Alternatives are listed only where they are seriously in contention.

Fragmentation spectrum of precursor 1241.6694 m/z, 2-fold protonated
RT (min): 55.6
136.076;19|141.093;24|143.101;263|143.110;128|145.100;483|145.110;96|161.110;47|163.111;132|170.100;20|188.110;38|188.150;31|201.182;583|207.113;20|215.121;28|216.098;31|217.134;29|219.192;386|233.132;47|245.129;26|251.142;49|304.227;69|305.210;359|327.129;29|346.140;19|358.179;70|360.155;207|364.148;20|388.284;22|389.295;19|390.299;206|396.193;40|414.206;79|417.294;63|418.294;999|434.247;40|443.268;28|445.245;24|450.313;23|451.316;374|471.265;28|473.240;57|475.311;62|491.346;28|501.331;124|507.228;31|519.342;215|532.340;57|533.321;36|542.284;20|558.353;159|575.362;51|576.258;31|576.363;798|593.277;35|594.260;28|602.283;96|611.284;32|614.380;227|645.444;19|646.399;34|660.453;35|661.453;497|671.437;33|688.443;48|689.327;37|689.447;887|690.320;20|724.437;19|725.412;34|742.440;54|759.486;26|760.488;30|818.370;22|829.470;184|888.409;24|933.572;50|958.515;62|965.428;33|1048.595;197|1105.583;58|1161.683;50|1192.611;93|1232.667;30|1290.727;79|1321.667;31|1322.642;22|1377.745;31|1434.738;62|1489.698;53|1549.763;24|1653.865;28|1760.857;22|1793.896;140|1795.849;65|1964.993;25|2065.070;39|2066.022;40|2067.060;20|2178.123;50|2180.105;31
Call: [iTRAQ8plex]-ITGLPFDLESFESQYK[iTRAQ8plex]
Match confidence: very high, 99%
Other contenders: none in contention
Modifications: an iTRAQ 8-plex tag on the N-terminus and an iTRAQ 8-plex tag on K16
Molecular formula: C101[13C]14H176N24[15N]2O34
Mass error: -0.4 ppm
Bonds covered: 14 of 15
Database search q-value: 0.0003
Protein match: Putative proliferation-associated protein 2G4 (C7M84_017621, A0A3R7QDZ5)
Location: 329-344
Residues the ladder does not order: P5-F6
Peaks accounted for: imm(Y) = 136.08; SQ internal = 216.10; PF-CO internal = 217.13; PF internal = 245.13; tag ion = 305.21; ESF-H2O internal = 346.14; PFD internal = 360.16; ESF internal = 364.15; a1+ = 390.30; b1+ = 418.29; y1+ = 451.32; LPFD internal = 473.24; a2+ = 491.35; b2-H2O+ = 501.33; b2+ = 519.34; b3-H2O+ = 558.35; b3+ = 576.36; PFDLE internal = 602.28; y2+ = 614.38; a4+ = 661.45; b4-H2O+ = 671.44; b4+ = 689.45; y3-NH3+ = 725.41; y3+ = 742.44; y4+ = 829.47; b6+ = 933.57; y5+ = 958.52; b7+ = 1048.60; y6+ = 1105.58; b8+ = 1161.68; y7+ = 1192.61; parent-H2O++ = 1232.67; b9+ = 1290.73; y8+ = 1321.67; b10+ = 1377.75; y9+ = 1434.74; y10+ = 1549.76; b12+ = 1653.87; y12+ = 1793.90

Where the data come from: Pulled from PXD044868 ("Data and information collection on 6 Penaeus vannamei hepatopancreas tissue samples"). Sampled organism(s): Penaeus vannamei. Hepatopancreas protein extraction, iTRAQ labelling of pooled subgroups (3 per group), LC-MS/MS on a Q Exactive HF. Sample details: material: hepatopancreas; treatment: white spot syndrome virus infection; time: 12 h post infection. Enzymatic digestion was performed using trypsin. The measurements were made on Q Exactive HF.